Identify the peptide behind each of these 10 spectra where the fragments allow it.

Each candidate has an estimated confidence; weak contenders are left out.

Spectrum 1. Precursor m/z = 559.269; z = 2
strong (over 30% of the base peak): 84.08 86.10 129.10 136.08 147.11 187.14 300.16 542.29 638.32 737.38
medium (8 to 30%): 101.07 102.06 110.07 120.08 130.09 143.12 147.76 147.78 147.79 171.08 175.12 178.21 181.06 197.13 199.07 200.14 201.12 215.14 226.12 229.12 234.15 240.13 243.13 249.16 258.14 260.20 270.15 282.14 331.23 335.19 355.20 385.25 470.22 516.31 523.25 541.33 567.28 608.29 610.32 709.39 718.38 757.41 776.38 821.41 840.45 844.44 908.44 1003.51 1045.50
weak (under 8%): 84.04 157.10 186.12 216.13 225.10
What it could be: unassigned
Precursor neutral mass: 1116.523 Da

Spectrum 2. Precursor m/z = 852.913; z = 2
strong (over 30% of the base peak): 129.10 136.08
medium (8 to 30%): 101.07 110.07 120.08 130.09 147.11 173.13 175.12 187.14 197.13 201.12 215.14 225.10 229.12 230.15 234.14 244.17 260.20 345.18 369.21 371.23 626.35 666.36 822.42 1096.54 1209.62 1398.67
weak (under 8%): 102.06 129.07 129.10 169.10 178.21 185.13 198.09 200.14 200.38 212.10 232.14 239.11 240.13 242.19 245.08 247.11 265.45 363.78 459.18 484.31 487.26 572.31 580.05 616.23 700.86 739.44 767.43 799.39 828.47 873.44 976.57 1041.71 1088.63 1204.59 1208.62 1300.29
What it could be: unidentified
Precursor neutral mass: 1703.811 Da

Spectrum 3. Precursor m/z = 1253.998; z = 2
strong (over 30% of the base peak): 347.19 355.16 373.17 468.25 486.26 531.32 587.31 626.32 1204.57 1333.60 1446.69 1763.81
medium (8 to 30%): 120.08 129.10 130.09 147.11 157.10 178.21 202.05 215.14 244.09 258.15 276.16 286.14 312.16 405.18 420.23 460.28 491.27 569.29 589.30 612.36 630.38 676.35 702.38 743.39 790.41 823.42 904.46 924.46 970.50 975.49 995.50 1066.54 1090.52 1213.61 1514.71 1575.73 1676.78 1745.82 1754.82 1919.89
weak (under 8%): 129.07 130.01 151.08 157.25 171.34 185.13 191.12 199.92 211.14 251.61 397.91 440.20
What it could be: none found
Precursor neutral mass: 2505.981 Da

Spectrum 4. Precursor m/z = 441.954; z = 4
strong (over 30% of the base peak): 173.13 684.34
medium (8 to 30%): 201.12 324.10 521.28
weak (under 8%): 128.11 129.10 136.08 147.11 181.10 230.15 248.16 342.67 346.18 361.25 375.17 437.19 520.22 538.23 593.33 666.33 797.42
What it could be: no reliable match
Precursor neutral mass: 1763.787 Da

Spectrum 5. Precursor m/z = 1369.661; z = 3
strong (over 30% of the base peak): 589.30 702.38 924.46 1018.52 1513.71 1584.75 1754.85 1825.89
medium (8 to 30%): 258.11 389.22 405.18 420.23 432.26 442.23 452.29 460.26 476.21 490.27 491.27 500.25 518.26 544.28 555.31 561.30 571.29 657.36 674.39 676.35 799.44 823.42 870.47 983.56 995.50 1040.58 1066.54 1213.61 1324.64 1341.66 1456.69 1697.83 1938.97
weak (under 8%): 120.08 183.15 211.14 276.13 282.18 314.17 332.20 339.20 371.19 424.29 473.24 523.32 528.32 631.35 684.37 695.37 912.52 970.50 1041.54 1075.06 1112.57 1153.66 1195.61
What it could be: unknown
Precursor neutral mass: 4105.961 Da

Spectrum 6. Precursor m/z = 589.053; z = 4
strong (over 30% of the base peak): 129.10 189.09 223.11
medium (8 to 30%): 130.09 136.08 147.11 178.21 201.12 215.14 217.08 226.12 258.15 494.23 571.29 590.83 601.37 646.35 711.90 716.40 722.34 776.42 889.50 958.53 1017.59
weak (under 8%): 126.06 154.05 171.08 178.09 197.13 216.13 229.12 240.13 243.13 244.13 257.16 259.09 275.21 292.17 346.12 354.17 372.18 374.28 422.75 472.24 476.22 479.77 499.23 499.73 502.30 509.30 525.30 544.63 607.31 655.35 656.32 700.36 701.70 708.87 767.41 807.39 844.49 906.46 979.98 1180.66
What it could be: no reliable match
Precursor neutral mass: 2352.183 Da

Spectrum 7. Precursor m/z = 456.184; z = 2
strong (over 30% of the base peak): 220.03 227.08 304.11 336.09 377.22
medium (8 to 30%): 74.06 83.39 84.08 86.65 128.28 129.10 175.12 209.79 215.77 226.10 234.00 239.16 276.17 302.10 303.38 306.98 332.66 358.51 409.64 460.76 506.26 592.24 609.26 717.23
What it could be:
1) [Acetyl]-S[Phospho]GHETTR selected as M+2 - 98%
Theoretical neutral mass: 908.3389 Da | Precursor neutral mass: 910.353 Da (M+2 peak)
Matched peaks:
377.22  y3
175.12  y1
506.26  y4
276.17  y2
74.06  Imm-T
717.23  b6-H2O

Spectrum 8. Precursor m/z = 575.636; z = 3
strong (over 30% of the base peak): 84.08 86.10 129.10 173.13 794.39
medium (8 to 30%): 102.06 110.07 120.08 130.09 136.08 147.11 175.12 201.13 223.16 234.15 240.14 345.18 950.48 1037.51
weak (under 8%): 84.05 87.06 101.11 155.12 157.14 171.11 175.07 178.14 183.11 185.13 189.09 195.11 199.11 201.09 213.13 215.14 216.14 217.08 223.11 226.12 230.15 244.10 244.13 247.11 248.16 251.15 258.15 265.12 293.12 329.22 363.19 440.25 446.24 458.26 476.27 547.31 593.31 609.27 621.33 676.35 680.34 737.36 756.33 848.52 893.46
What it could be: unassigned
Precursor neutral mass: 1723.886 Da

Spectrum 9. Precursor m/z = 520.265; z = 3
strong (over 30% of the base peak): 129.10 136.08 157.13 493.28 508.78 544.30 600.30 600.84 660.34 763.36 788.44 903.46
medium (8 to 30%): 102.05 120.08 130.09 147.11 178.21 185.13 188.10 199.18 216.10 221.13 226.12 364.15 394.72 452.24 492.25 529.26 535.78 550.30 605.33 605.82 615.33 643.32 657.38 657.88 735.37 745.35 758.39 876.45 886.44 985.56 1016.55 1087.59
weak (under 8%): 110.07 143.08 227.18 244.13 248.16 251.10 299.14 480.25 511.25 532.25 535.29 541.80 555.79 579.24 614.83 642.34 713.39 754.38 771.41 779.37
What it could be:
1) Y[Phospho]ILAIDKNNREK selected as M+2 - 99%
Theoretical neutral mass: 1555.7760 Da | Precursor neutral mass: 1557.773 Da (M+2 peak)
Matched peaks:
136.08  Imm-Y
600.84  y10 2+
544.30  y9 2+
903.46  y7
508.78  y8 2+
129.10  y1-H2O
157.13  internal LA-CO
660.34  y5
788.44  y6
394.72  y6 2+
452.24  y7 2+
185.13  internal LA
102.05  Imm-E
657.88  y11 2+ isotope
147.11  y1
657.38  y11 2+
1016.55  y8
1087.59  y9
886.44  y7-NH3
535.78  y9-NH3 2+
130.09  y1-NH3
199.18  internal IL-CO
643.32  y5-NH3
227.18  internal IL
244.13  internal DK
771.41  y6-NH3
642.34  y5-H2O
535.29  y9-H2O 2+

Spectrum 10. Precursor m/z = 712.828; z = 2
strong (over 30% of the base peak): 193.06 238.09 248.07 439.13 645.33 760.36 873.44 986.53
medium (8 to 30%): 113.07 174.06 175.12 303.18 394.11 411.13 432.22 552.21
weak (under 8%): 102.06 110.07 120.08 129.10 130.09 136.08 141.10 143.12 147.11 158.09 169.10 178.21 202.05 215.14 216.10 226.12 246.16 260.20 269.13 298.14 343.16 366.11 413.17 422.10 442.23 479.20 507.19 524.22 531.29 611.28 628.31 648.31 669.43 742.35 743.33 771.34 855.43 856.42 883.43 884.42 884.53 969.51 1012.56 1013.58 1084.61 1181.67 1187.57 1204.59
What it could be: no confident match
Precursor neutral mass: 1423.641 Da

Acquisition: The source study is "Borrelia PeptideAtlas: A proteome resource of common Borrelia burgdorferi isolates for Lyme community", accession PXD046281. Sample from Borreliella burgdorferi.